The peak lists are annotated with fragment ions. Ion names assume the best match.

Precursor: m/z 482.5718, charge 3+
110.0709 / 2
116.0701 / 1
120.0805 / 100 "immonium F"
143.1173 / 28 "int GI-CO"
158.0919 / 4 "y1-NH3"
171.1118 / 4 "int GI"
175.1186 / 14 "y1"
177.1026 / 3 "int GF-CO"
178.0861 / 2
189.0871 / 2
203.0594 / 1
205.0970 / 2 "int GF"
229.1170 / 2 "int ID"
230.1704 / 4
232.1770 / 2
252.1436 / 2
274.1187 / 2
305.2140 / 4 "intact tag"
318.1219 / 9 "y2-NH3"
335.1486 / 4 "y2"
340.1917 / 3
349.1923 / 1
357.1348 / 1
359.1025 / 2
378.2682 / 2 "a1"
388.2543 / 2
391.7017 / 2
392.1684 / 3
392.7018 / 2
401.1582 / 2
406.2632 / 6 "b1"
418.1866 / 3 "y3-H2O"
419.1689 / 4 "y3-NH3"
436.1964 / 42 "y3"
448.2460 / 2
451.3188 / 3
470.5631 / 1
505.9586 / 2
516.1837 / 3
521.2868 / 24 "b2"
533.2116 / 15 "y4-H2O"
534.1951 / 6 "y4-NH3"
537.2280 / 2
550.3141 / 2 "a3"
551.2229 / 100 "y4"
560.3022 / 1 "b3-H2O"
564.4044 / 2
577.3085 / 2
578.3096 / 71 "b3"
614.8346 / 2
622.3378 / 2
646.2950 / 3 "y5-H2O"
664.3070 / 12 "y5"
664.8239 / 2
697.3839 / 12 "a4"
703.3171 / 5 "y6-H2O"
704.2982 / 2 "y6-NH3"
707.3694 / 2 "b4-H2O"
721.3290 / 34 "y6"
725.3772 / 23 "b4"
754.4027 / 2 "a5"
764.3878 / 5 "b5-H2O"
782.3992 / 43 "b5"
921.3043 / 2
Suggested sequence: [+304.2071]-TDGFGIDTC[+57.0215]R (99%)
Modifications: a TMTpro tag on the N-terminus and carbamidomethylation on C9
Calculated monoisotopic mass: 1444.6941 Da
Cleavages seen: 9 of 9
Protein match: Calpain small subunit 1 (CAPNS1, P04632)
Species: Homo sapiens
Measured neutral mass: 1444.694 Da

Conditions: The biological material was derived from Homo sapiens. The sample: run type: fraction series; material: spinal cord tissue; extract: high-pH reversed-phase peptide fraction; fraction: 58. Digested with trypsin. MS instrument: Orbitrap Astral | fragmentation: HCD.